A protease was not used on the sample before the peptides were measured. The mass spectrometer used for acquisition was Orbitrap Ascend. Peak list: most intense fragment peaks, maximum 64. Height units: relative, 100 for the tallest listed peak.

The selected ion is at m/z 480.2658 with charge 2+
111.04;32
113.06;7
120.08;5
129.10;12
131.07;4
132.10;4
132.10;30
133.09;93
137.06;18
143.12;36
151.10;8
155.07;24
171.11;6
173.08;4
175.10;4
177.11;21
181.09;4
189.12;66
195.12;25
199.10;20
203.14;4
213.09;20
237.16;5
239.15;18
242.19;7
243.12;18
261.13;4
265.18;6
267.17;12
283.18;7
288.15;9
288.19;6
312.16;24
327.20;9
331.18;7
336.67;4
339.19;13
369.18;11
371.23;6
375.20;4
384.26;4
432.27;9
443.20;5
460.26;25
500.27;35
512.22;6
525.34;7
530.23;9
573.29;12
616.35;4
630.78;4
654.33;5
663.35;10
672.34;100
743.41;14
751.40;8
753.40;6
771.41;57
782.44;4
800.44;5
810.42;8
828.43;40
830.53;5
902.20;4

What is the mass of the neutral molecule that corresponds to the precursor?
958.517 Da, where the mass equals 2 times (m/z − 1.00728).

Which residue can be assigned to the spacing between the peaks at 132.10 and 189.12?
The spacing of 57.02 matches glycine (G), whose residue mass is 57.02.

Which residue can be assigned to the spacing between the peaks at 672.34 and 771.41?
The residue matching the gap of 99.07 is valine (V), residue mass 99.07.

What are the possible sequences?
KISMPDVGL
Match confidence: firm
Next best: n/a

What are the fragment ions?
b6 672.34
y2 189.12
b7 771.41
b8 828.43
y5 500.27
y1 132.10
b4 460.26
internal-PDV 312.16
a7 743.41
internal-PDVG 369.18
a4 432.27
b8-H2O 810.42
b2 242.19
y2-H2O 171.11
y3 288.19
b7-H2O 753.40
internal-MPDV 443.20
a8 800.44
b6-H2O 654.33
b6++ 336.67

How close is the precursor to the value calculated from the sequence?
Since the calculated m/z is 480.2652, the error works out to +1.3 ppm.

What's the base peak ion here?
Assignment for m/z 672.34: b6, i.e. the first 6 residues (KISMPD), charge 1+.

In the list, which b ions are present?
b2, b4, b6, b7 and b8.